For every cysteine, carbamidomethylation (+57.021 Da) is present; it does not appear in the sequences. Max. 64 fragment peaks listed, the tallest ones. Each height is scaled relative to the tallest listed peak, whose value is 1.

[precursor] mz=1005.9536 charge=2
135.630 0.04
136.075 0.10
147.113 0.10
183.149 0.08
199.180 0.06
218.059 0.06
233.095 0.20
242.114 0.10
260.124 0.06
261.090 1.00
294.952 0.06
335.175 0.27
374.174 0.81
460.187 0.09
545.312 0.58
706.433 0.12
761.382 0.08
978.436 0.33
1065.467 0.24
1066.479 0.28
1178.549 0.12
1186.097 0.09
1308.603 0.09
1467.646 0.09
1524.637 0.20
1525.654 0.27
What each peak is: y1 at 147.113, y3 at 335.175, y5 at 545.312, y7 at 761.382, y9 at 978.436, y10 at 1065.467, y11 at 1178.549, y13 at 1467.646, y14 at 1524.637, b2 at 261.090, b3 at 374.174, a2 at 233.095, int(GC) at 218.059, int(LGCE) at 460.187, y10 M+1 at 1066.479
Top hit: MELLGCELSGCSEPLGMK
Chance of being right: 0.99
Mods: only the fixed ones | Formula: C82H139N21O29S4 | Theoretical neutral mass: 2009.8930 Da | Bonds covered: 11 of 17 | Source protein: EGF-like repeat and discoidin I-like domain-containing protein 3 (EDIL3, O43854) | Protein positions: 309-326 | Protein's organism: Homo sapiens | Measured neutral mass: 2009.893 Da

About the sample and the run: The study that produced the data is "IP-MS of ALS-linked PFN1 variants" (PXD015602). Sample origin: Homo sapiens. Immunoprecipitates run briefly into a 4-20% gel, single band excised, reduced, alkylated, in-gel trypsin digested; nanoLC (C18AQ, 60 min gradient) on Q Exactive, positive ESI, top-10 DDA with HCD. The protease here was trypsin. Data were collected with HCD fragmentation on Q Exactive.